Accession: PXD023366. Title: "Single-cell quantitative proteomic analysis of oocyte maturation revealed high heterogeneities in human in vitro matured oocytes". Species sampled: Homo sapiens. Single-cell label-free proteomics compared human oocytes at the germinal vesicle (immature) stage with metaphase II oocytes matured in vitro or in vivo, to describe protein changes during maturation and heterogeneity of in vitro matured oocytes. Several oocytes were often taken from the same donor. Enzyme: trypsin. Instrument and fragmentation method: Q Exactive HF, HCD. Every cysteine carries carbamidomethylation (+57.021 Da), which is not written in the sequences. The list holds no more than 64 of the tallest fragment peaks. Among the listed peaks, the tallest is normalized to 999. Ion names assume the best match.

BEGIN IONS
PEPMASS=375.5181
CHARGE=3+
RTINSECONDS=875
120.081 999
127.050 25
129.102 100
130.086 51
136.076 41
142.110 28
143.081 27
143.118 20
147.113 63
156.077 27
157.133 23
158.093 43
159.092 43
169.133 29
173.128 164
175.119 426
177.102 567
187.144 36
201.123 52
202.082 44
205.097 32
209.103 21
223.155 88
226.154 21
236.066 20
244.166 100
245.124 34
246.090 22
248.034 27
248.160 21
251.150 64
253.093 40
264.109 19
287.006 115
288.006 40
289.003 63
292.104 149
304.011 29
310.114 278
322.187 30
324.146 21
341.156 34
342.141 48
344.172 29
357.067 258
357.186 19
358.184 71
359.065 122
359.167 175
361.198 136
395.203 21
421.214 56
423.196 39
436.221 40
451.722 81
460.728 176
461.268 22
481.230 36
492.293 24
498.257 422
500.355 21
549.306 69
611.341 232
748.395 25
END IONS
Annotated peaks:
m/z 120.08: Imm-F
m/z 158.09: y(1)-NH3
m/z 159.09: Imm-W
m/z 175.12: y(1)
m/z 177.10: a(2)
m/z 205.10: b(2)
m/z 223.16: internal HI-CO
m/z 251.15: internal HI
m/z 253.09: internal DH
m/z 310.11: internal GDH
m/z 324.15: internal HW
m/z 344.17: y(2)-NH3
m/z 361.20: y(2)
m/z 423.20: internal GDHI
m/z 451.72: y(7)-H2O^2
m/z 460.73: y(7)^2
m/z 481.23: y(3)-NH3
m/z 498.26: y(3)
m/z 611.34: y(4)
m/z 748.40: y(5)
Putative peptide: GFGDHIHWR, 99%
Chemical formula: C52H69N17O12 | Monoisotopic mass: 1123.5312 Da | Mass error: +1.2 ppm | Backbone bonds with an ion: 6 of 8 | Taxon: Homo sapiens | Measured neutral mass: 1123.532 Da | Residues whose order the peaks leave open: G1-F2, G3-D4